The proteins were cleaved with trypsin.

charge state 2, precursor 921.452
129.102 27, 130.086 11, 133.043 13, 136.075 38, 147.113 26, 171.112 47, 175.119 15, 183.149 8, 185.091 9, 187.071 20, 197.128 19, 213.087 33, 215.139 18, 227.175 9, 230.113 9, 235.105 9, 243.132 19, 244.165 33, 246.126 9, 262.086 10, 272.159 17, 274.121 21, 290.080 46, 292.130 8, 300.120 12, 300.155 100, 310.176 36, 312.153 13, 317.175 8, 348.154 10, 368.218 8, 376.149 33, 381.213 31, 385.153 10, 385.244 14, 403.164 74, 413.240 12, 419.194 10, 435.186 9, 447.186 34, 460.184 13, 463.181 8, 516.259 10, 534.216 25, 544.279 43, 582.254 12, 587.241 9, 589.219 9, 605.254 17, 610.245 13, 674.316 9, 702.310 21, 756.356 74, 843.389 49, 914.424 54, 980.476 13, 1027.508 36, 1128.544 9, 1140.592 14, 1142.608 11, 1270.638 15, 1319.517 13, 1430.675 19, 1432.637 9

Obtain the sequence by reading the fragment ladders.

The precursor sits at m/z 921.452 with charge 2+, so the neutral mass is 1840.889 Da.

Reading the y ions from the C-terminus, with water plus a proton (19.018) as the start:
y1 147.113: +128.095 = K
y2 310.176: +163.063 = Y
y3 381.213: +71.037 = A
y4 544.279: +163.066 = Y
y6 756.356: +212.077 = perhaps D + P (order unknown)
y7 843.389: +87.033 = S
y8 914.424: +71.035 = A
y9 1027.508: +113.084 = L/I
y10 1140.592: +113.084 = L/I
Between the last y ion and the whole peptide (MH+): 701.30 = an open gap

Stepping through the b ions from the N-terminus, beginning from a proton (1.007):
b2 171.112: +170.105 = perhaps A + V, or G + L/I (order unknown)
b3 300.155: +129.043 = E
b4 413.240: +113.085 = L/I
b6 702.310: +289.070 = perhaps C(+57.02) + E (order unknown)

What the steps support is <170.105>EL<289.070>LLAS<212.077>YAYK; they leave the rest open. L stands for leucine or isoleucine, which have the same mass.

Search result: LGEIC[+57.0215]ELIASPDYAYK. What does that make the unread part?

170.105 = LG (calculated 170.106)
289.070 = C[+57.0215]E (calculated 289.073)
212.077 = PD (calculated 212.080)
The whole peptide comes to 1840.892 Da, against 1840.889 measured.

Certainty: secure, 99%
Labelled peaks:
y(1) 147.113
y(2) 310.176
y(3) 381.213
y(4) 544.279
y(6) 756.356
y(7) 843.389
y(8) 914.424
y(9) 1027.508
y(10) 1140.592
b(2) 171.112
b(3) 300.155
b(4) 413.240
b(6) 702.310
y(1)-H2O 129.102
y(1)-NH3 130.086
a(3) 272.159
a(4) 385.244
a(6) 674.316
int(SP) 185.091
int(GE) 187.071
int(PD) 213.087
int(EI-CO) 215.139
int(LI) 227.175
int(YA) 235.105
int(EI) 243.132
int(IC[+57.0215]-CO) 246.126
int(C[+57.0215]E-CO) 262.086
int(IC[+57.0215]) 274.121
int(C[+57.0215]E) 290.080
int(SPD) 300.120
int(PDY) 376.149
int(EIC[+57.0215]-H2O) 385.153
int(EIC[+57.0215]) 403.164
int(PDYA) 447.186
int(GEIC[+57.0215]) 460.184
int(SPDY) 463.181
immonium C(cam) 133.043
immonium Y 136.075